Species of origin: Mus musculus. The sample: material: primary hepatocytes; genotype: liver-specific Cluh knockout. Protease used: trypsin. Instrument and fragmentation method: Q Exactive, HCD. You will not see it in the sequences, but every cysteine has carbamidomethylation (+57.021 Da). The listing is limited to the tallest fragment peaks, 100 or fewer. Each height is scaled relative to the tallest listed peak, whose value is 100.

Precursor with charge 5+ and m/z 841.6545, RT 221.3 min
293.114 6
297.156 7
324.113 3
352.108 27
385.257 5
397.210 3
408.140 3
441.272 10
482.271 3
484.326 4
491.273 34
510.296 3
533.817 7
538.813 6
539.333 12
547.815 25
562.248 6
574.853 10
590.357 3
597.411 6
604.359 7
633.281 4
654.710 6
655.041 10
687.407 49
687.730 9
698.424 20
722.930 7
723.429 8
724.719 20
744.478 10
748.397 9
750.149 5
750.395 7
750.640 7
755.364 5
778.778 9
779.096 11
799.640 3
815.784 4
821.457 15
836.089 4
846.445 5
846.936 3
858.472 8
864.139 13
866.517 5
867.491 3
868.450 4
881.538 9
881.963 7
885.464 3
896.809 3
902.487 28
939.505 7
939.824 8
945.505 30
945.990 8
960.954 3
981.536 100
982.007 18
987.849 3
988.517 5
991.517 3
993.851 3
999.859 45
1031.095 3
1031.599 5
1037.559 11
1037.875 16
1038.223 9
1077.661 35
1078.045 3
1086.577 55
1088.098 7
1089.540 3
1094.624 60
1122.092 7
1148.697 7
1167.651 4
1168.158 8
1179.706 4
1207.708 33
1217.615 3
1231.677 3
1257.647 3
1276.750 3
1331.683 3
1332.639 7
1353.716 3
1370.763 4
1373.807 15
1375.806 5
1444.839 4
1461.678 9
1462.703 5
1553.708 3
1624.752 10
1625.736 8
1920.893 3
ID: ILDRSLPADILYEDQQCLVFRDVAPQAPVHFLVIPR
Conf.: 0.99
Also possible: none in contention
PTMs: only the fixed ones
Monoisotopic mass: 4203.2303 Da
Error: +1.4 ppm
Matched intensity: 65%
Bond coverage: 22 of 35
Source protein: Adenosine 5'-monophosphoramidase HINT2 (Hint2, Q9D0S9)
Species: Mus musculus
Residues whose order the peaks leave open: I1-L6, P7-A8, C17-L18, F20-V23, P28-V29, I34-R36
Fragment annotation:
m/z 293.114: internal YE
m/z 297.156: internal APQ
m/z 385.257: y3
m/z 397.210: internal LPAD
m/z 408.140: internal YED
m/z 441.272: y7++
m/z 482.271: b9-H2O++
m/z 484.326: y4
m/z 491.273: b9++
m/z 510.296: internal PADIL
m/z 538.813: b10-H2O++
m/z 539.333: y9++
m/z 547.815: b10++
m/z 574.853: y10++
m/z 597.411: y5
m/z 604.359: b11++
m/z 654.710: y17+++
m/z 655.041: y17+++ M+1
m/z 687.407: y12++
m/z 687.730: y18+++
m/z 698.424: b6
m/z 722.930: y13++
m/z 723.429: y13++ M+1
m/z 744.478: y6
m/z 778.778: y20+++
m/z 821.457: y21+++
m/z 864.139: y22+++
m/z 866.517: b8
m/z 881.538: y7
m/z 902.487: y23+++
m/z 945.505: y24+++
m/z 981.536: b9
m/z 999.859: y25+++
m/z 1031.095: y18++
m/z 1031.599: y18++ M+1
m/z 1037.559: y26+++
m/z 1077.661: y9
m/z 1094.624: b10
m/z 1148.697: y10
m/z 1167.651: y20++
m/z 1168.158: y20++ M+1
m/z 1179.706: a11
m/z 1207.708: b11
m/z 1231.677: y21++
m/z 1276.750: y11
m/z 1370.763: b12
m/z 1373.807: y12
m/z 1444.839: y13